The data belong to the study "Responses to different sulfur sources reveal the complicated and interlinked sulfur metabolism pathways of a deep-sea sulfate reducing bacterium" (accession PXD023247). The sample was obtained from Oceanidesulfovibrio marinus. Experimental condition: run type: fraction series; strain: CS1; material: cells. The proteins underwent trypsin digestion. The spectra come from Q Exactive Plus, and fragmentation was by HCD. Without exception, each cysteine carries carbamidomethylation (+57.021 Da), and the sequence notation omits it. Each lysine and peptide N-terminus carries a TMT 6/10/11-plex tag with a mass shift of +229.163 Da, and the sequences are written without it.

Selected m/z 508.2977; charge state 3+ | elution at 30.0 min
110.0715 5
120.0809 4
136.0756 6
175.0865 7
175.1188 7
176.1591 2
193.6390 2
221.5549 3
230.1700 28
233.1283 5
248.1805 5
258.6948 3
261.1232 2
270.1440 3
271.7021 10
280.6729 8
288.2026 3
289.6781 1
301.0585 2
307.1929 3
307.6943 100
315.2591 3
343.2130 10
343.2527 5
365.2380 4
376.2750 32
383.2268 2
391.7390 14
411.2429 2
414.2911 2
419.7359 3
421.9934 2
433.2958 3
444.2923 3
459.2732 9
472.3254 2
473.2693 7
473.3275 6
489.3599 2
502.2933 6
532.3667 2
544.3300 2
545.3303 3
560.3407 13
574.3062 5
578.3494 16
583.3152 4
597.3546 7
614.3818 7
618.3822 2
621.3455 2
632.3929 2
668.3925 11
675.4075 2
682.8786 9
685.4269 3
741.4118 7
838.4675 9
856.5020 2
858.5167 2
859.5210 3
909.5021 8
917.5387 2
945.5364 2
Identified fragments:
- y(1) +K, 376.2750
- y(2) +W[Oxidation], 578.3494
- y(2)^2, 289.6781
- y(3) +Y, 741.4118
- y(4) +P, 838.4675
- y(4)^2, 419.7359
- y(5) +A, 909.5021
- b(1)^2 +R, 193.6390
- b(3) +LD, 614.3818
- b(3)^2, 307.6943
- b(4)^2 +A, 343.2130
- b(5)^2 +P, 391.7390
- b(6) +Y, 945.5364
- b(6)^2, 473.2693
- b(7)^2 +W[Oxidation], 574.3062
- y(2)-H2O, 560.3407
- b(3)-NH3, 597.3546
- b(4)-NH3, 668.3925
- b(5)-NH3^2, 383.2268
- a(6), 917.5387
- p-H2O^3, 502.2933
- internal-PY-CO, 233.1283
- internal-PY, 261.1232
- Y immonium, 136.0756
- whole tag, 230.1700
Best match: RLDAPYW[Oxidation]K
Confidence: 0.90
Other contenders: nothing close
Modifications: oxidation on W7
Elemental formula: C66[13C]8H113N15[15N]2O17
Calculated monoisotopic mass: 1521.8709 Da
Precursor mass error: +0.2 ppm
Backbone bonds with an ion: 6 of 7
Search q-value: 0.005
Stretches of unproven order: L2-D3